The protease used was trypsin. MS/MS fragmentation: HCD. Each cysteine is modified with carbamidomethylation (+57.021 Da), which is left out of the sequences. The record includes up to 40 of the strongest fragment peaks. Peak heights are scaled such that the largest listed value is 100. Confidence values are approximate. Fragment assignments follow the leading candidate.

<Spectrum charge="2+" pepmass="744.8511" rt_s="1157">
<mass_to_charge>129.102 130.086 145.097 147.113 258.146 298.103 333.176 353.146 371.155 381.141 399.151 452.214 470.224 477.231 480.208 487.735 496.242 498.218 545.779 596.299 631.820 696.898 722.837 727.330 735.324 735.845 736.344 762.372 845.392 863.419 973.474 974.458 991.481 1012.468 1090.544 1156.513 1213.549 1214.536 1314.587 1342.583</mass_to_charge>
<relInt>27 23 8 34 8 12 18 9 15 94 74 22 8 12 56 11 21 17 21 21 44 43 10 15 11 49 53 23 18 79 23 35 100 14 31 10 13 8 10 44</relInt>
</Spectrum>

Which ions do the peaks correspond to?
147.113 -> y1 +K, 333.176 -> y3 +GE, 477.231 -> y5 +GS, 762.372 -> y7 +ER, 863.419 -> y8 +T, 991.481 -> y9 +Q, 496.242 -> y9^2, 1090.544 -> y10 +V, 545.779 -> y10^2, 596.299 -> y11^2 +T, 631.820 -> y12^2 +A, 298.103 -> b3 +[-17.0265]-QDA, 399.151 -> b4 +T, 498.218 -> b5 +V, 727.330 -> b7 +QT, 1012.468 -> b9 +ER, 1156.513 -> b11 +GS, 1213.549 -> b12 +G, 1342.583 -> b13 +E, 129.102 -> y1-H2O, 130.086 -> y1-NH3, 258.146 -> y2-H2O, 973.474 -> y9-H2O, 974.458 -> y9-NH3, 487.735 -> y9-NH3^2, 381.141 -> b4-H2O, 480.208 -> b5-H2O, 371.155 -> a4, 470.224 -> a5, 1314.587 -> a13, 735.845 -> precursor-H2O^2, 736.344 -> precursor-NH3^2

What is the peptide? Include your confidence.
[-17.0265]-QDATVQTERGSGEK
Conf.: 99%

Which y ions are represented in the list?
y1, y3, y5, y7, y8, y9, y10, y11 and y12.

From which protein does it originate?
TP53-binding protein 1 (TP53BP1, Q12888), residues 1192 to 1205.

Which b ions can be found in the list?
b3, b4, b5, b7, b9, b11, b12 and b13.